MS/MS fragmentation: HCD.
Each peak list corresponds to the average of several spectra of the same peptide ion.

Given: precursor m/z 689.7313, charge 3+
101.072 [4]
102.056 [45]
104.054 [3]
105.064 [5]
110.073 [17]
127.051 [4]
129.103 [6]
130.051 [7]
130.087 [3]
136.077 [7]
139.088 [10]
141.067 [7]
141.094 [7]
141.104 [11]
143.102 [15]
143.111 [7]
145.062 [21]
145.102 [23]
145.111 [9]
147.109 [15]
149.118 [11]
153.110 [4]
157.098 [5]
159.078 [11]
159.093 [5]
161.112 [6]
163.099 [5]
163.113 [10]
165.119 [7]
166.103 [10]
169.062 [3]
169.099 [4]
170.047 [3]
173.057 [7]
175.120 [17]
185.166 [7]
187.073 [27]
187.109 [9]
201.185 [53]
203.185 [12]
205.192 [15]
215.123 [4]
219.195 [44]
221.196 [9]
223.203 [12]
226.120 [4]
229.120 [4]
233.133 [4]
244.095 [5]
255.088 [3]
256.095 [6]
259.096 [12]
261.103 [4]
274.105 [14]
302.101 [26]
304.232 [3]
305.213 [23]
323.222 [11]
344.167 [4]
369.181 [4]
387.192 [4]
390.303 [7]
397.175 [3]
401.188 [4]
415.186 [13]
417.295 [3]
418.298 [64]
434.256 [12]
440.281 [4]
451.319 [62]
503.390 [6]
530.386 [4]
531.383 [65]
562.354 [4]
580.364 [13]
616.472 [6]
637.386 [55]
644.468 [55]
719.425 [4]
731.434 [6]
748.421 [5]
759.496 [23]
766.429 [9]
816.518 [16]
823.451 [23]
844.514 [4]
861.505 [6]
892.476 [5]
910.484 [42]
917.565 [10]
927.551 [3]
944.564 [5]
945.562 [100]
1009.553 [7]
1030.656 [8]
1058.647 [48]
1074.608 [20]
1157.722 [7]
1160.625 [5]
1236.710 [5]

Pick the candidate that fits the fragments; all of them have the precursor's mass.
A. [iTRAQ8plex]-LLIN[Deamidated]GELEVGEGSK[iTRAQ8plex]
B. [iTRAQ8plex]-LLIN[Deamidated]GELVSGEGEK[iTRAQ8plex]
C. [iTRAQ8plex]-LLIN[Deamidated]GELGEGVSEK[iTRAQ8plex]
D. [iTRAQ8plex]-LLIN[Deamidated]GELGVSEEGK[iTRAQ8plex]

B, i.e. [iTRAQ8plex]-LLIN[Deamidated]GELVSGEGEK[iTRAQ8plex].

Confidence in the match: 0.99
Ions assigned:
ion	m/z
imm. E	102.056
int(SG-18)	127.051
int(SG)	145.062
int(GE-28)	159.078
int(GE-18)	169.062
int(VS-18)	169.099
int(N[Deamidated]G)	173.057
int(GE)	187.073
int(VS)	187.109
int(IN[Deamidated])	229.120
int(GEG)	244.095
int(SGE-18)	256.095
int(SGE)	274.105
int(N[Deamidated]GE)	302.101
whole tag	305.213
a1	390.303
int(IN[Deamidated]GE)	415.186
b1	418.298
y1	451.319
a2	503.390
b2	531.383
y2-18	562.354
y2	580.364
a3	616.472
y3	637.386
b3	644.468
y4-18	748.421
b4	759.496
y4	766.429
b5	816.518
y5	823.451
y6-18	892.476
y6	910.484
a6	917.565
b6-18	927.551
b6	945.562
y7	1009.553
a7	1030.656
b7	1058.647
b8	1157.722